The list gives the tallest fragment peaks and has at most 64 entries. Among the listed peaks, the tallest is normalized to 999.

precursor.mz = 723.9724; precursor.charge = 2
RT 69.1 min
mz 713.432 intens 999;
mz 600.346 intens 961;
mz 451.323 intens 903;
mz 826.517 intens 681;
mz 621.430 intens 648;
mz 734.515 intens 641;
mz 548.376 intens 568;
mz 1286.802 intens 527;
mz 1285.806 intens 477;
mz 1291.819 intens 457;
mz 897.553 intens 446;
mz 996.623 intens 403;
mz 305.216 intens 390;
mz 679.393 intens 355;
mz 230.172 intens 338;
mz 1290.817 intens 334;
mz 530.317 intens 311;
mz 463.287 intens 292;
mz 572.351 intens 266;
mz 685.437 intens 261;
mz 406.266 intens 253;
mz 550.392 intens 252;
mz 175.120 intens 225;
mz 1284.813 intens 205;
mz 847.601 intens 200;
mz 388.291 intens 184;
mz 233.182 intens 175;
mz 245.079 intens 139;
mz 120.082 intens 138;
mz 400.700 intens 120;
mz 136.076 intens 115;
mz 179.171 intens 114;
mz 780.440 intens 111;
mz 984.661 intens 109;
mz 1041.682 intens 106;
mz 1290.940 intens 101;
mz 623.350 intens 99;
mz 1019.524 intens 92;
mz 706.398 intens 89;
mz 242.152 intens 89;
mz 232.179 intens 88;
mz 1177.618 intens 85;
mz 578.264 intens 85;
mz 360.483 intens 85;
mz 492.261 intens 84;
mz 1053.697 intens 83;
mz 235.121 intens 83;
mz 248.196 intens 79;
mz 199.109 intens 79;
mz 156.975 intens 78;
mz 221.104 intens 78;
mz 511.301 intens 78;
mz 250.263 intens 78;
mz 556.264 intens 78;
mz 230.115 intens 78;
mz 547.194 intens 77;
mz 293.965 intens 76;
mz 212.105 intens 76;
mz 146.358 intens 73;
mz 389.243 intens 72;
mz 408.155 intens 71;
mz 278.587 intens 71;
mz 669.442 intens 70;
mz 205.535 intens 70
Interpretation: [+304.2071]-TGHIIAVK[+304.2071]
Assignment confidence: high, 99%
Modified residues: a TMTpro tag on the N-terminus and a TMTpro tag on K8; Chemical formula: C54[13C]14H117N13[15N]4O16; Precursor mass error: +6.0 ppm; Intensity explained: 52%; Bond coverage: 7 of 7; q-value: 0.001; Protein: Dual specificity mitogen-activated protein kinase kinase 7 (Map2k7, Q8CE90); Protein's organism: Mus musculus; Neutral mass: 1445.930 Da; Order not shown by the fragments: none
Fragment annotation:
* 305.216 = intact tag
* 406.266 = b1
* 451.323 = y1
* 463.287 = b2
* 550.392 = y2
* 572.351 = a3
* 600.346 = b3
* 621.430 = y3
* 685.437 = a4
* 713.432 = b4
* 734.515 = y4
* 826.517 = b5
* 847.601 = y5
* 897.553 = b6
* 984.661 = y6
* 996.623 = b7
* 1041.682 = y7

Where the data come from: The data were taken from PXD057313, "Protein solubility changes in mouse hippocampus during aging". The biological source of the sample is Mus musculus. Proteins were subjected to digestion with trypsin. Mass spectrometer: Orbitrap Exploris 480. Fragmentation method: HCD.